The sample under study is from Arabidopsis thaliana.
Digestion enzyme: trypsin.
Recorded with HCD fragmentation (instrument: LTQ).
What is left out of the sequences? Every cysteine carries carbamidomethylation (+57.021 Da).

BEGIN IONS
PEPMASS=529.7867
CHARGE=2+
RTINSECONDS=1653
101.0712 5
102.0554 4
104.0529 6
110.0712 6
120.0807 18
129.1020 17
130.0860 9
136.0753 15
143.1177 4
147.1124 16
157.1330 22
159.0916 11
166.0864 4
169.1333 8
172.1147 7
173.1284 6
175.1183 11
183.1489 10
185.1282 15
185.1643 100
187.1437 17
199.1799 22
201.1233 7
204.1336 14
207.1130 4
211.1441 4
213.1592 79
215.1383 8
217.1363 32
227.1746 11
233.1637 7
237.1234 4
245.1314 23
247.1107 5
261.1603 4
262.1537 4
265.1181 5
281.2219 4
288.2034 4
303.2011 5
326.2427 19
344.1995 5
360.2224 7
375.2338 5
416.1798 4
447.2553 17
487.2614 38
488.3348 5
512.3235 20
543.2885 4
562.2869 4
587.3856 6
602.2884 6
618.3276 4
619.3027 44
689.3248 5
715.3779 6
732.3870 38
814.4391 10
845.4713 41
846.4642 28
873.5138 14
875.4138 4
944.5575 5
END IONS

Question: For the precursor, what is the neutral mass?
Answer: Using (m/z − 1.00728) × 2, the mass is 1057.559 Da.

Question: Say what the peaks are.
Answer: 175.1183 y1, 487.2614 y4, 602.2884 y5, 715.3779 y6, 814.4391 y7, 245.1314 b2, 344.1995 b3, 217.1363 a2, 101.0712 imm(Q), 104.0529 imm(M)

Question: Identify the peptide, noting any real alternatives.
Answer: MLVLDPSQR
Match confidence: 99%
Other possibilities: n/a

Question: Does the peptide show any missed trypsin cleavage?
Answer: No site was missed.